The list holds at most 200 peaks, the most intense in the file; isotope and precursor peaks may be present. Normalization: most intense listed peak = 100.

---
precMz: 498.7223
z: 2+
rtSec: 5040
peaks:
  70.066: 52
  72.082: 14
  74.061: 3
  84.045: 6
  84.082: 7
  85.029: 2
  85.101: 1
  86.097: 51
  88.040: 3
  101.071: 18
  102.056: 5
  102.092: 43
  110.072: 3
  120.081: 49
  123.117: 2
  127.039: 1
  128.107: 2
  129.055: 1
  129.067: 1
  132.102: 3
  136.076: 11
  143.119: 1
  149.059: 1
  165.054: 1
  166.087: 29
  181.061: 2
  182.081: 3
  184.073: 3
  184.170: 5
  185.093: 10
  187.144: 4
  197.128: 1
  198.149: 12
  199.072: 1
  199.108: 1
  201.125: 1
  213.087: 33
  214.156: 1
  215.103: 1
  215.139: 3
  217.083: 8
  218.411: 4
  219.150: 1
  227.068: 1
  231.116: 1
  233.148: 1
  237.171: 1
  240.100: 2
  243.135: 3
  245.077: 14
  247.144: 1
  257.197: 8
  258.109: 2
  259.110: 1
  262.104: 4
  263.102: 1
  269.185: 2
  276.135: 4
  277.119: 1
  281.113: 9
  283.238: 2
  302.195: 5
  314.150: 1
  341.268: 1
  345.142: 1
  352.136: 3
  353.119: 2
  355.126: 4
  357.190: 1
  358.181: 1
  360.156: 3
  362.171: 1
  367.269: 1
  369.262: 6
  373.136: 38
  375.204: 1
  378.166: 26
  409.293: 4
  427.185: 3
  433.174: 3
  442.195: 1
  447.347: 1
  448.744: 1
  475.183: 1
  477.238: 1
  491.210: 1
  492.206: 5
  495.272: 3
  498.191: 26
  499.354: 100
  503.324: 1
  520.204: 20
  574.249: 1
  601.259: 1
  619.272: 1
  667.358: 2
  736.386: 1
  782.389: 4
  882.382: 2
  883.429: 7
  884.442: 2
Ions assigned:
y(1) +F 166.087
y(2) +D 281.113
y(3) +P 378.166
y(4) +V 477.238
b(2) +DE 245.077
b(3) +Q 373.136
b(4) +F 520.204
b(5) +V 619.272
y(2)-H2O 263.102
y(3)-H2O 360.156
b(2)-H2O 227.068
b(3)-H2O 355.126
b(5)-H2O 601.259
a(1) 88.040
a(2) 217.083
a(3) 345.142
a(4) 492.206
PD-CO internal 185.093
VP internal 197.128
PD internal 213.087
FV-CO internal 219.150
EQ-H2O internal 240.100
FV internal 247.144
EQ internal 258.109
QF internal 276.135
QFV internal 375.204
imm P 70.066
imm V 72.082
imm E-H2O 84.045
imm Q 101.071
imm E 102.056
imm F 120.081
EQ internal iso1 259.110
Likeliest peptide: DEQFVPDF (confidence 0.99)
PTMs: none
Molecular formula: C46H61N9O16
Calculated monoisotopic mass: 995.4236 Da
Error: +6.4 ppm
Share of listed intensity explained: 49%
Cleavages seen: 6 of 7
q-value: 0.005

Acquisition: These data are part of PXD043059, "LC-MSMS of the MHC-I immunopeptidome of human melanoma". The material is from Homo sapiens. Recorded for this sample: extract: MHC class I immunoprecipitated peptides. There was no protease digestion in this experiment. Data acquired on orbitrap.